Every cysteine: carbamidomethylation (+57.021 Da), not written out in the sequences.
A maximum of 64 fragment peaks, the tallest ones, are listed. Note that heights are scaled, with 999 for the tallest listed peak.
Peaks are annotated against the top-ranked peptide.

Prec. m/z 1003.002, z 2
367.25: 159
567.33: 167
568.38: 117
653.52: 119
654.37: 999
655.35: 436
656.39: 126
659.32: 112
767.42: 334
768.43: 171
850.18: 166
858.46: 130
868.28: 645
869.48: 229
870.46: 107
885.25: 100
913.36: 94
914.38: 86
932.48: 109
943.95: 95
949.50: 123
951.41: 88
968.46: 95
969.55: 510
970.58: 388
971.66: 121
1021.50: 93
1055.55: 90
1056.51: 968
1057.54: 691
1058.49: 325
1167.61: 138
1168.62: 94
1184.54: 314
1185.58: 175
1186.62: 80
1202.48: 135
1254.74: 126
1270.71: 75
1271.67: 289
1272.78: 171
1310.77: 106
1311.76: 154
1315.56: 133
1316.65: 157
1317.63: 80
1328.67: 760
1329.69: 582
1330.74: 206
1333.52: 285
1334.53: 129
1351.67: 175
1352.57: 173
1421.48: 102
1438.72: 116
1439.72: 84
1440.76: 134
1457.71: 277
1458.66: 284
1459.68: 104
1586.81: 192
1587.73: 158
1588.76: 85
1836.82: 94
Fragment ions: y3 +SEK[+4.0251] (367.25), y5 +SL (567.33), y6 +S (654.37), y7 +I (767.42), y9 +TT (969.55), y10 +S (1056.51), y11 +Q (1184.54), y12 +S (1271.67), y13 +G (1328.67), y14 +E (1457.71), y15 +E (1586.81), b9 (949.50), b13 (1351.67), b14 +S (1438.72), y11-NH3 (1167.61), y14-NH3 (1440.76), y16-H2O²⁺ (858.46), b6-H2O (659.32), b9-NH3 (932.48), b18-H2O (1836.82), y6 M+1 (655.35), y7 M+1 (768.43), y9 M+1 (970.58), y10 M+1 (1057.54), y11-NH3 M+1 (1168.62), y11 M+1 (1185.58), y12 M+1 (1272.78), y13 M+1 (1329.69), b13 M+1 (1352.57), y14 M+1 (1458.66), y15 M+1 (1587.73)
Candidates, best first:
  SLAFEEGSQSTTISSLSEK[+4.0251], very strong, 99%
Chemical formula: C84H133[2H]4N21O35; Share of listed intensity explained: 67%; Cleavages seen: 11 of 18; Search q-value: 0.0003; Protein match: Serine-protein kinase ATM (ATM, Q13315); Position in protein: 1974-1992; Precursor neutral mass: 2003.989 Da

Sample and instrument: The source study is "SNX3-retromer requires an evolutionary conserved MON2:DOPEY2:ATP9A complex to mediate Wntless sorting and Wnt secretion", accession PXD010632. The sample material stems from Homo sapiens. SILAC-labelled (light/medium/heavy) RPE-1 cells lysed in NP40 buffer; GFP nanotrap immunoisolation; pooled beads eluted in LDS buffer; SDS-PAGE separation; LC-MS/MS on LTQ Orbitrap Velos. The sample was digested using trypsin. Acquisition: CID on LTQ Orbitrap Velos. Fragment m/z values are accurate only to about 0.5.